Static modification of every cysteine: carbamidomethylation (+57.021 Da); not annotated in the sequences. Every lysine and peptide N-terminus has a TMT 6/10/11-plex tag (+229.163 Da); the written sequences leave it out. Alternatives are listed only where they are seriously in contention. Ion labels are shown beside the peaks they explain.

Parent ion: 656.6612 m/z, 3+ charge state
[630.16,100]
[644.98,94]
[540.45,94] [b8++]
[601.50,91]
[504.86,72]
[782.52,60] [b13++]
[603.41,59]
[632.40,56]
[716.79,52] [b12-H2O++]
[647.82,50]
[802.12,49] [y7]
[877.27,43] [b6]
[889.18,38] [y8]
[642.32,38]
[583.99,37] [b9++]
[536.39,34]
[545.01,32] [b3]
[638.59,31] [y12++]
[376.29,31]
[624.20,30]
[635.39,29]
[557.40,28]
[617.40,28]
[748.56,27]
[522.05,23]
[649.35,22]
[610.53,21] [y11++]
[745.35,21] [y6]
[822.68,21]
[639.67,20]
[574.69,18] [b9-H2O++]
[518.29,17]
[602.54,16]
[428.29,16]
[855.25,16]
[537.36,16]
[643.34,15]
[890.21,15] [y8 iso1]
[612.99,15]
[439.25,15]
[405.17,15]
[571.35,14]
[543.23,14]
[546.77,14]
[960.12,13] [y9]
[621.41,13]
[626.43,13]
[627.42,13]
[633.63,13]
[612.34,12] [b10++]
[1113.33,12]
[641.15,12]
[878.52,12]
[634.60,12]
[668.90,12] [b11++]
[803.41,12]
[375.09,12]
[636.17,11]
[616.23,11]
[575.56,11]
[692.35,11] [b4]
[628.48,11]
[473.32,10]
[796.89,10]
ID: ISDFGQMASGLNIDDR
Est. probability: 99%
Error: -0.2 ppm | Intensity explained: 31% | Bond coverage: 10 of 15 | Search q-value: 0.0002 | Protein match: Microtubule-associated protein 2 (MAP2, P11137) | Residues: 1050-1065 | Species: Homo sapiens | Order not shown by the fragments: I1-D3, N12-I13, D14-R16

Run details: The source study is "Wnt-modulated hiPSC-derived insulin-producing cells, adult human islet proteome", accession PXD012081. The sample analysed here came from Homo sapiens. Sample conditions: run type: fraction series; material: hiPSC-derived pancreatic endocrine cells and adult pancreatic islets (mixed in TMT pool); extract: basic pH reversed-phase peptide fraction. Digestion protease: trypsin. Spectra were recorded on Orbitrap Fusion using CID fragmentation. Fragment tolerance: 0.5 m/z.